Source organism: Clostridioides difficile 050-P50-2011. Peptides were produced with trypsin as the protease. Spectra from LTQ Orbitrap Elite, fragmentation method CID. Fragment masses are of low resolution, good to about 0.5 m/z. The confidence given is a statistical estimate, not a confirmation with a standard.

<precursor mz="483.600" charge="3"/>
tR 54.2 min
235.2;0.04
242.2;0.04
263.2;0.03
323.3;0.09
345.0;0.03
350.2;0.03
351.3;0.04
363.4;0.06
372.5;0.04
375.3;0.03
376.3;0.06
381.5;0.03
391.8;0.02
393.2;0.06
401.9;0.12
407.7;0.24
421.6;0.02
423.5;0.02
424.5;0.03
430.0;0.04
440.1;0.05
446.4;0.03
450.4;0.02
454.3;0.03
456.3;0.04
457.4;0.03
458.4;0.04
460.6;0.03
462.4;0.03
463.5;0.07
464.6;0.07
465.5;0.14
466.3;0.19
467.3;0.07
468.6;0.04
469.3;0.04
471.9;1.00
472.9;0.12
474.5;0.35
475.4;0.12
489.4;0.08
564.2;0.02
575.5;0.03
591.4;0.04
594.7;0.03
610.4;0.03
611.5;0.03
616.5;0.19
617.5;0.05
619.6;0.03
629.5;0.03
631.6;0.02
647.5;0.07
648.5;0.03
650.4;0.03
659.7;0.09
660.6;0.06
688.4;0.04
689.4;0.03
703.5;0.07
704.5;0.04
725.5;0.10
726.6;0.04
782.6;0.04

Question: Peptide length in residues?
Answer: It contains 13 residues.

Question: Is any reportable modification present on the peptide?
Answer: No, nothing to report.

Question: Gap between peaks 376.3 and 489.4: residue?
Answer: Spacing 113.1 -> leucine or isoleucine (L/I), residue mass 113.1.

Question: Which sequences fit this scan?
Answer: IPHLNLNGTINDK (prob. 0.95)

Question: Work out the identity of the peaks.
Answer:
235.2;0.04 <unassigned>
242.2;0.04 <unassigned>
263.2;0.03 <unassigned>
323.3;0.09 <unassigned>
345.0;0.03 <unassigned>
350.2;0.03 <unassigned>
351.3;0.04 <unassigned>
363.4;0.06 <unassigned>
372.5;0.04 <unassigned>
375.3;0.03 <unassigned>
376.3;0.06 <y3>
381.5;0.03 <unassigned>
391.8;0.02 <unassigned>
393.2;0.06 <unassigned>
401.9;0.12 <b7(2+)>
407.7;0.24 <unassigned>
421.6;0.02 <unassigned>
423.5;0.02 <unassigned>
424.5;0.03 <unassigned>
430.0;0.04 <unassigned>
440.1;0.05 <unassigned>
446.4;0.03 <unassigned>
450.4;0.02 <unassigned>
454.3;0.03 <unassigned>
456.3;0.04 <unassigned>
457.4;0.03 <unassigned>
458.4;0.04 <unassigned>
460.6;0.03 <unassigned>
462.4;0.03 <unassigned>
463.5;0.07 <unassigned>
464.6;0.07 <unassigned>
465.5;0.14 <unassigned>
466.3;0.19 <unassigned>
467.3;0.07 <unassigned>
468.6;0.04 <unassigned>
469.3;0.04 <unassigned>
471.9;1.00 <b9-H2O(2+)>
472.9;0.12 <unassigned>
474.5;0.35 <unassigned>
475.4;0.12 <unassigned>
489.4;0.08 <y4>
564.2;0.02 <unassigned>
575.5;0.03 <b5>
591.4;0.04 <unassigned>
594.7;0.03 <unassigned>
610.4;0.03 <unassigned>
611.5;0.03 <unassigned>
616.5;0.19 <unassigned>
617.5;0.05 <unassigned>
619.6;0.03 <unassigned>
629.5;0.03 <unassigned>
631.6;0.02 <unassigned>
647.5;0.07 <y6>
648.5;0.03 <y6 13C>
650.4;0.03 <unassigned>
659.7;0.09 <y12-H2O(2+) or y12-NH3(2+)>
660.6;0.06 <unassigned>
688.4;0.04 <b6>
689.4;0.03 <unassigned>
703.5;0.07 <unassigned>
704.5;0.04 <unassigned>
725.5;0.10 <unassigned>
726.6;0.04 <unassigned>
782.6;0.04 <unassigned>

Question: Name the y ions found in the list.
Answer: y3, y4 and y6.